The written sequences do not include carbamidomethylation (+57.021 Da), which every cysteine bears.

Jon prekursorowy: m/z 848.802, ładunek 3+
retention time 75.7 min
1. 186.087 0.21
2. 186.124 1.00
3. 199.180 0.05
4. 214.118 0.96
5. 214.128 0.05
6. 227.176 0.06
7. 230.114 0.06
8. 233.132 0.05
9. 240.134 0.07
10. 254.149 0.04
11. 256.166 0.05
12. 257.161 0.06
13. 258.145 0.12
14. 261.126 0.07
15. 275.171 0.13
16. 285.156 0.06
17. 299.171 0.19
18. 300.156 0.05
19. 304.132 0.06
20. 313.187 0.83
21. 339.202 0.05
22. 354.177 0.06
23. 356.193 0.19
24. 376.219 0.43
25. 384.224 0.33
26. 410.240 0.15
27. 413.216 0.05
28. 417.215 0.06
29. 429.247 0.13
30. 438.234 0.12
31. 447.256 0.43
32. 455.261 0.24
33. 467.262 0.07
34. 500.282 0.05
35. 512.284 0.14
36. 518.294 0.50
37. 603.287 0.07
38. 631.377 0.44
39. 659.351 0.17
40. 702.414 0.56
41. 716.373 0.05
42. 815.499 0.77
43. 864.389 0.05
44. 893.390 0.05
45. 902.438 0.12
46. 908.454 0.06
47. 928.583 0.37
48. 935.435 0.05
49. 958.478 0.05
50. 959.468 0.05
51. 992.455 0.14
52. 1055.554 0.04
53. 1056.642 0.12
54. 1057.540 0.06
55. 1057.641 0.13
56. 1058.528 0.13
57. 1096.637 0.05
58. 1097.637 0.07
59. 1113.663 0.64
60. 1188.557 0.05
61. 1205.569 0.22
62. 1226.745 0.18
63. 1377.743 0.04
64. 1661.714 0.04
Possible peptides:
1) NVVAAGFGGQ[+0.9840]GVM[+15.9949]LLGQILALAATQK, 0.95
Modifications: deamidation on Q10 and oxidation on M13; Monoisotopic mass: 2543.3781 Da; Protein match: Ketoisovalerate oxidoreductase subunit VorA (VOR) (2-oxoisovalerate oxidoreductase alpha chain) (2-oxoisovalerateferredoxin reductase subunit alpha) (COPRO5265_0787, B5Y8N7); Residues: 4-29; Residues whose order the peaks leave open: N1-V2, G9-Q10, G11-V12, Q25-K26
Ions assigned:
1. 186.087 0.21 "internal GQ"
2. 186.124 1.00 "a2"
3. 199.180 0.05 "internal LL-CO"
4. 214.118 0.96 "b2"
5. 214.128 0.05 "none"
6. 227.176 0.06 "internal LL"
7. 230.114 0.06 "internal TQ"
8. 233.132 0.05 "internal M[+15.9949]L-CO"
9. 240.134 0.07 "none"
10. 254.149 0.04 "none"
11. 256.166 0.05 "internal ALA"
12. 257.161 0.06 "y2-H2O"
13. 258.145 0.12 "y2-NH3"
14. 261.126 0.07 "internal M[+15.9949]L"
15. 275.171 0.13 "y2"
16. 285.156 0.06 "none"
17. 299.171 0.19 "internal LGQ"
18. 300.156 0.05 "none"
19. 304.132 0.06 "internal GVM[+15.9949]"
20. 313.187 0.83 "b3"
21. 339.202 0.05 "none"
22. 354.177 0.06 "none"
23. 356.193 0.19 "none"
24. 376.219 0.43 "y3"
25. 384.224 0.33 "b4"
26. 410.240 0.15 "none"
27. 413.216 0.05 "none"
28. 417.215 0.06 "internal GVM[+15.9949]L"
29. 429.247 0.13 "y4-H2O"
30. 438.234 0.12 "b5-NH3"
31. 447.256 0.43 "y4"
32. 455.261 0.24 "b5"
33. 467.262 0.07 "none"
34. 500.282 0.05 "y5-H2O"
35. 512.284 0.14 "b6"
36. 518.294 0.50 "y5"
37. 603.287 0.07 "none"
38. 631.377 0.44 "y6"
39. 659.351 0.17 "b7"
40. 702.414 0.56 "y7"
41. 716.373 0.05 "b8"
42. 815.499 0.77 "y8"
43. 864.389 0.05 "none"
44. 893.390 0.05 "none"
45. 902.438 0.12 "b10"
46. 908.454 0.06 "none"
47. 928.583 0.37 "y9"
48. 935.435 0.05 "none"
49. 958.478 0.05 "none"
50. 959.468 0.05 "none"
51. 992.455 0.14 "none"
52. 1055.554 0.04 "none"
53. 1056.642 0.12 "y10"
54. 1057.540 0.06 "none"
55. 1057.641 0.13 "y10+i"
56. 1058.528 0.13 "b12"
57. 1096.637 0.05 "y11-NH3"
58. 1097.637 0.07 "y11-NH3+i"
59. 1113.663 0.64 "y11"
60. 1188.557 0.05 "none"
61. 1205.569 0.22 "b13"
62. 1226.745 0.18 "y12"
63. 1377.743 0.04 "none"
64. 1661.714 0.04 "none"

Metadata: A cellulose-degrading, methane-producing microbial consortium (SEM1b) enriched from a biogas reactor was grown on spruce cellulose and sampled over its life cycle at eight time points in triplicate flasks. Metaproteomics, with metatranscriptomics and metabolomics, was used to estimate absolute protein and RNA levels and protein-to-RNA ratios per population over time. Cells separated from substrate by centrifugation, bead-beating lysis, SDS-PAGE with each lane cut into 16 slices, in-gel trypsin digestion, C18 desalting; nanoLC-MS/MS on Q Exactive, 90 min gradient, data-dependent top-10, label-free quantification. Recorded for this sample: organism: SEM1b microbial consortium (Ruminiclostridium thermocellum, Coprothermobacter proteolyticus, Methanothermobacter thermautotrophicus and others); material: cells from culture; medium: spruce cellulose medium; time: 13 h. Protease: trypsin. Setup: Q Exactive, HCD.